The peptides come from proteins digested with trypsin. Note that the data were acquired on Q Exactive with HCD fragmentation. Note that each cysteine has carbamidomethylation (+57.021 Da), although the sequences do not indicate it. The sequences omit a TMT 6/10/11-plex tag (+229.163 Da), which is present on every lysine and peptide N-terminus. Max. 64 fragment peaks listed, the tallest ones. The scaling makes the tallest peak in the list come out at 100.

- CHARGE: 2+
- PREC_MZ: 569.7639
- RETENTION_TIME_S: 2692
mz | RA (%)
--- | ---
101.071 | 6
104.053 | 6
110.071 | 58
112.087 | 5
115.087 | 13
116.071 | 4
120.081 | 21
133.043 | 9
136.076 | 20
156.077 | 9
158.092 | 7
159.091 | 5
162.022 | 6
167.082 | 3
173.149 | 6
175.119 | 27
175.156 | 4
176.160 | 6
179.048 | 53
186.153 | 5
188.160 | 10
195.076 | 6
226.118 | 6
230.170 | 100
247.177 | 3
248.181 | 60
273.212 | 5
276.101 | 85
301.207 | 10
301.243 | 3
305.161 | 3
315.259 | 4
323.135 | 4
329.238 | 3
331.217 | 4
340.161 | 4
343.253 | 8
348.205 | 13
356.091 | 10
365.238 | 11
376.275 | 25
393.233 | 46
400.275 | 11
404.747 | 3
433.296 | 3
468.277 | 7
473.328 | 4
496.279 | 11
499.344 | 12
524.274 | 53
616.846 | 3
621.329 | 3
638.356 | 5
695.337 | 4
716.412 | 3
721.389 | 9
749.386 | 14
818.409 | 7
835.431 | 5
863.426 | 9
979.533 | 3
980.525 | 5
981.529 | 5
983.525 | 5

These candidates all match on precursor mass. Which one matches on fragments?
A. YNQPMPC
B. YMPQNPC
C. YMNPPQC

Answer: B (YMPQNPC).

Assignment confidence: very high
Assigned peaks: 230.17 (whole tag), 276.10 (y2), 524.27 (b2), 179.05 (y1), 393.23 (b1), 136.08 (imm. Y), 749.39 (b4), 496.28 (a2), 365.24 (a1), 863.43 (b5), 721.39 (a4), 133.04 (imm. C(cam)), 101.07 (imm. Q), 104.05 (imm. M), 835.43 (a5), 340.16 (internal PQN), 621.33 (b3)